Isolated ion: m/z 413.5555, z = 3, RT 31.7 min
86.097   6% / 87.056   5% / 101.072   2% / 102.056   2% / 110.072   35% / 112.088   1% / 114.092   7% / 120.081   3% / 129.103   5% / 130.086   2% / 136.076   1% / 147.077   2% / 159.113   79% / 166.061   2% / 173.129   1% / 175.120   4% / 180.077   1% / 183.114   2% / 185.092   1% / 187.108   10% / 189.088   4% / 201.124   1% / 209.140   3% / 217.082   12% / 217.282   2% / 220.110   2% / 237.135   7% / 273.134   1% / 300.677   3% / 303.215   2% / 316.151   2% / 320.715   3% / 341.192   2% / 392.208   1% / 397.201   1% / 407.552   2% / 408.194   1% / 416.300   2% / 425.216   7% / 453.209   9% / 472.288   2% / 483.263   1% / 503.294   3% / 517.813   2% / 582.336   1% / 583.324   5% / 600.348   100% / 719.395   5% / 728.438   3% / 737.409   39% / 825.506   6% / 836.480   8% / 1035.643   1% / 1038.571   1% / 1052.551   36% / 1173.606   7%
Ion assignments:
  600.348 y5
  159.113 a2
  737.409 y6
  1052.551 y9
  110.072 Imm-H
  217.082 internal SE
  187.108 b2
  453.209 internal SEVH
  836.480 y7
  237.135 internal VH
  86.097 Imm-L/I
  719.395 y6-H2O
  583.324 y5-NH3
  189.088 internal SE-CO
  503.294 y4
  300.677 y5²⁺
  209.140 internal VH-CO
  407.552 precursor-H2O³⁺
  102.056 Imm-E
  341.192 internal PSR
  147.077 y1
  101.072 Imm-Q
  316.151 internal VSE
  483.263 y8²⁺
  185.092 internal PS
  582.336 y5-H2O
  112.088 Imm-R-NH3
Putative peptide: SVSEVHPSRLQ, almost certain
Calculated mass: 1237.6415 Da
Backbone bonds with an ion: 7 of 10
Organism: Homo sapiens
Neutral mass: 1237.645 Da

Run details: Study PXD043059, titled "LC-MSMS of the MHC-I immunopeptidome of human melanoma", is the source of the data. The origin of the sample is Homo sapiens. Sample details: extract: MHC class I immunoprecipitated peptides. Proteolytic digestion was not part of the sample preparation. The experiment used orbitrap as its mass spectrometer.